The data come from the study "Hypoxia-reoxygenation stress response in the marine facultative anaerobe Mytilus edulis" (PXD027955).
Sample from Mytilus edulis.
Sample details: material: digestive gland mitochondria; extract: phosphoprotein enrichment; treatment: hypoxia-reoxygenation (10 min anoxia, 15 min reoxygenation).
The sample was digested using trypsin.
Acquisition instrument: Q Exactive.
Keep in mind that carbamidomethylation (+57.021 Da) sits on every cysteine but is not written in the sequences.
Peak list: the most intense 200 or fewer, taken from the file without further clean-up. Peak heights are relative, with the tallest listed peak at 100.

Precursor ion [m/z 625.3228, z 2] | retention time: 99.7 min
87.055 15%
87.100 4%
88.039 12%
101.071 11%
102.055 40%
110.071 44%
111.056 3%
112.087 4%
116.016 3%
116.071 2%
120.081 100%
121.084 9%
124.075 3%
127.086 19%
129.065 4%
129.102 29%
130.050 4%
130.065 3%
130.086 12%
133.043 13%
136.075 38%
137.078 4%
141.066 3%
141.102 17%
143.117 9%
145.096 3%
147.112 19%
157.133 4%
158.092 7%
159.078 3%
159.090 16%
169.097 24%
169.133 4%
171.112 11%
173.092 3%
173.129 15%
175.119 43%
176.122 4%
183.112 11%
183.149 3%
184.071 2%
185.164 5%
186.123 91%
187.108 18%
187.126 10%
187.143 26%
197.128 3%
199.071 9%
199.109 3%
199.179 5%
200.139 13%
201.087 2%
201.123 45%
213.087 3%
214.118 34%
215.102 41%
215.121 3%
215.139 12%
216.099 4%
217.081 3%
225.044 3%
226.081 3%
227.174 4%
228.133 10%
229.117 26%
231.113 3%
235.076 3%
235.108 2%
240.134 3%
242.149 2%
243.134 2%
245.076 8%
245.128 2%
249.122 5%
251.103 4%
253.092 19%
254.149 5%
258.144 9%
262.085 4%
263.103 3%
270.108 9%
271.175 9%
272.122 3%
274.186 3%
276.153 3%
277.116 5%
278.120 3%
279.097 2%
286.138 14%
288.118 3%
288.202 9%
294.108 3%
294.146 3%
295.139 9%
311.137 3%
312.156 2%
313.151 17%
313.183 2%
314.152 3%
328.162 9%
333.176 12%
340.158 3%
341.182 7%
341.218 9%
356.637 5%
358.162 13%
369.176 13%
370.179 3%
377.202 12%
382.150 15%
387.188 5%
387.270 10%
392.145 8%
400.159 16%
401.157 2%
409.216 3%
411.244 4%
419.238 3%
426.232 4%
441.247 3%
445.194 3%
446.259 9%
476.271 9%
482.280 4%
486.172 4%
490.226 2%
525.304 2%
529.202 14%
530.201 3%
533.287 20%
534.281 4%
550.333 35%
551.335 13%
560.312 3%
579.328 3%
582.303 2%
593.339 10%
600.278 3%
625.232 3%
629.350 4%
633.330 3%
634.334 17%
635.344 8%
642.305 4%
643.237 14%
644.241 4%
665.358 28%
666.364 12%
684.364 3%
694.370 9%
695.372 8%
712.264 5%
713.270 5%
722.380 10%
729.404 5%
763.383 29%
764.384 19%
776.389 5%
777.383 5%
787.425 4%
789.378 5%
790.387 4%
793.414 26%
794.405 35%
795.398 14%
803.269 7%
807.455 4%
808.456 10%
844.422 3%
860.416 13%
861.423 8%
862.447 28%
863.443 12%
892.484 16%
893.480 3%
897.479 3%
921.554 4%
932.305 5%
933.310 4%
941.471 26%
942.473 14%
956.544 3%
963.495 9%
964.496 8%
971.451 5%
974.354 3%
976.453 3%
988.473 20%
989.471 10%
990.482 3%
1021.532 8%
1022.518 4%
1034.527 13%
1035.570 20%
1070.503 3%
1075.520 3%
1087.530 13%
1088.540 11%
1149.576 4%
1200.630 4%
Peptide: DLEVAEAIYAR (90%)
Modifications: none | Molecular formula: C55H88N14O19 | Theoretical neutral mass: 1248.6350 Da | Cleavages seen: 7 of 10 | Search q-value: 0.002 | Source protein: MYO1 (MEDL_47296, A0A8S3TTT4) | Position in protein: 87-97 | Residues whose order the peaks leave open: D1-L2, A7-I8, Y9-A10
Matched peaks:
- y1, 175.12
- y3, 409.22
- y5, 593.34
- y6, 722.38
- y7, 793.41
- y8, 892.48
- y9, 1021.53
- b2, 229.12
- b3, 358.16
- b10, 1075.52
- y1-NH3, 158.09
- y7-NH3, 776.39
- a1, 88.04
- a2, 201.12
- Imm-E, 102.06
- Imm-R-NH3, 112.09
- Imm-Y, 136.08
- Imm-Y 13C, 137.08
- y1 13C, 176.12
- y8 13C, 893.48
Probably mixed in: VDATVETSLGEK, 2+, precursor 624.82. Ions: y1 147.11, b2 215.10, y2 276.15, b3 286.14, y3 333.18, b4 387.19, y4 446.26, y5 533.29, y6 634.33, y7 763.38, y8 862.45, y9 963.50, y10 1034.53